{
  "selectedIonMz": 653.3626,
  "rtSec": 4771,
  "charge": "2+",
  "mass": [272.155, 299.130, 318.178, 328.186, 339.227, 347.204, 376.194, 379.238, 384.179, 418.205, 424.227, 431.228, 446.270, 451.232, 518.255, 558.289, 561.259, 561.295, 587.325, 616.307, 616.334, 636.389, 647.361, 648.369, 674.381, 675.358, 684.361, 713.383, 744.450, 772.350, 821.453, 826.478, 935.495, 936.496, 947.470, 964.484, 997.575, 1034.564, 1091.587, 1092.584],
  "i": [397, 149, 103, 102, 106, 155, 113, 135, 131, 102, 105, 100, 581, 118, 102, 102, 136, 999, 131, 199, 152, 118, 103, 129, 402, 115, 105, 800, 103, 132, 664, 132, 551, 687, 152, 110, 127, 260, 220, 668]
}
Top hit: TLGVNFIDVATR
ID confidence: 99%
Lower-ranked matches: none
Modifications: none; Chemical formula: C58H96N16O18; Matched intensity: 40%; Cleavages seen: 8 of 11; From protein: Carbamoyl phosphate synthase arginine-specific large chain, mitochondrial (arg4, O94313); Residues: 932-943; Protein's organism: Schizosaccharomyces pombe
Peaks accounted for: 328.186 = internal IDV; 347.204 = y3; 446.270 = y4; 561.295 = y5; 674.381 = y6; 821.453 = y7; 935.495 = y8; 1034.564 = y9; 1091.587 = y10

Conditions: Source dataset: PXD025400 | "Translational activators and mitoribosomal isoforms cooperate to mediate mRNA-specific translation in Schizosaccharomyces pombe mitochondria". The sample comes from Schizosaccharomyces pombe 927. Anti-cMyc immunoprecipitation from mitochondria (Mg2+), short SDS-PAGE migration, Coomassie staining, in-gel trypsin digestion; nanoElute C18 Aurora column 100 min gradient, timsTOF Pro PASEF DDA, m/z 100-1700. The sample: material: mitochondria; extract: anti-cMyc immunoprecipitate. Digestion enzyme: trypsin. Tandem mass spectra were obtained on timsTOF Pro.